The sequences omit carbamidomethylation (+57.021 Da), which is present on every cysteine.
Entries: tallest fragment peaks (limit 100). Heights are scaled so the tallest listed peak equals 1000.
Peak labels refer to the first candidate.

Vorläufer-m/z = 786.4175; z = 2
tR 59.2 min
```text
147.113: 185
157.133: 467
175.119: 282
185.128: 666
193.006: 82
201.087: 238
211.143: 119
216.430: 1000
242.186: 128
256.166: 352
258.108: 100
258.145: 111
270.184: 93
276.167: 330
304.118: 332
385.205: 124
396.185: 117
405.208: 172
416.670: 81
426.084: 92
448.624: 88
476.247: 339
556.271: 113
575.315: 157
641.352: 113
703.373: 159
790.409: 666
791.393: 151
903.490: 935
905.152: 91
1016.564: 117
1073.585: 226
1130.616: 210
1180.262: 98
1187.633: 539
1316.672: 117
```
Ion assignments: y8 = 903.49; b2 = 185.13; y7 = 790.41; y12 = 1187.63; a2 = 157.13; b3 = 256.17; y4 = 476.25; y2 = 276.17; y1 = 175.12; int. AE = 201.09; y10 = 1073.59; y11 = 1130.62; y3 = 405.21; y6 = 703.37; y5 = 575.32; b4 = 385.21; y9 = 1016.56; y13 = 1316.67; b7 = 556.27; int. AEG = 258.11
Suggested sequence: ALAEGGGILSQVAETR (highly likely)
PTMs: none
Molecular formula: C66H114N20O24
Theoretical neutral mass: 1570.8315 Da
Precursor mass error: -7.0 ppm
Bond coverage: 14 of 15
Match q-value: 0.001
Protein match: Laminin subunit beta-2 (LAMB2, E1BDK6)
Position in protein: 1470-1485
Residues whose order the peaks leave open: A1-L2

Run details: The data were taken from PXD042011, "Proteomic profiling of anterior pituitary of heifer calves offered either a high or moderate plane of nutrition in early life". The sample was obtained from Bos taurus. Experimental condition: material: anterior pituitary; time: 21 weeks of age. The proteins were cleaved with trypsin. Fragmentation was carried out by HCD, with Q Exactive HF as the instrument.